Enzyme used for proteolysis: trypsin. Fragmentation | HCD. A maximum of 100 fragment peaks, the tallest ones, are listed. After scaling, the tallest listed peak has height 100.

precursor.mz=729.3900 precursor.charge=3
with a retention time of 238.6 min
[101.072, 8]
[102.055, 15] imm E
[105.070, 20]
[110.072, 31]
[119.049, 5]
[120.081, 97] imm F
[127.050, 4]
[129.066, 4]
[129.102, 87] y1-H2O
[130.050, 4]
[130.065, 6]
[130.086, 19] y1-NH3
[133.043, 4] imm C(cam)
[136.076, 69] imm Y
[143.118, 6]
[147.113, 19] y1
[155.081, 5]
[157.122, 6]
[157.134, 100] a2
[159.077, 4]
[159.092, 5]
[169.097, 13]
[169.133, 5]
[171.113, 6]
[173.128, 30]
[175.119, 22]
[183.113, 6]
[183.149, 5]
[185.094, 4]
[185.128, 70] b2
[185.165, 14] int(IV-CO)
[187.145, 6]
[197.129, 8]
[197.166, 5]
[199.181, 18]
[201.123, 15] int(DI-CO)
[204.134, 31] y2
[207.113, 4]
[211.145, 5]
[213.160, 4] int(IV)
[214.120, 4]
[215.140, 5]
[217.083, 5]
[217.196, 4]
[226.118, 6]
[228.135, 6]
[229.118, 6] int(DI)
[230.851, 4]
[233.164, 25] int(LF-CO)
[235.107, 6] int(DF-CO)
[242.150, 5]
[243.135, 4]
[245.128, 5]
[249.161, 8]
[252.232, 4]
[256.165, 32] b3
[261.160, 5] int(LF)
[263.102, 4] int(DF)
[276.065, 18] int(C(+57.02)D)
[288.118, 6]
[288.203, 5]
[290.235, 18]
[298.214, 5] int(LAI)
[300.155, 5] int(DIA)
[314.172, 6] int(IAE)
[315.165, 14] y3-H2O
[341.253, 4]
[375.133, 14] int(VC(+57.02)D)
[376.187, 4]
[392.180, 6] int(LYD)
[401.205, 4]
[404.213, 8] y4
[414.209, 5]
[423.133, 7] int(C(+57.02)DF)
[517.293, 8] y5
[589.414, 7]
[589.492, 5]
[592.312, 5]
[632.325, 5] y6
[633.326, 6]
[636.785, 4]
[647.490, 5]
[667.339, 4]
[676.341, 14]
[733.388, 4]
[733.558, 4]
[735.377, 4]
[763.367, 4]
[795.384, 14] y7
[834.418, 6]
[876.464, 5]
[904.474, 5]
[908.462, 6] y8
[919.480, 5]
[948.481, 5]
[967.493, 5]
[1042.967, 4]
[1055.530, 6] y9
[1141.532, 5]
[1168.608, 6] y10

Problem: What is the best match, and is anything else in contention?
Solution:
* ALAIVC(+57.02)DFKLFLYDIAEGK: secure

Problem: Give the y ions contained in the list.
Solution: y1, y2, y4, y5, y6, y7, y8, y9 and y10.

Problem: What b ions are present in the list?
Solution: b2 and b3.

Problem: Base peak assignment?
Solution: What appears at m/z 157.134 is a2, namely the first 2 residues (AL), charge 1+, minus CO.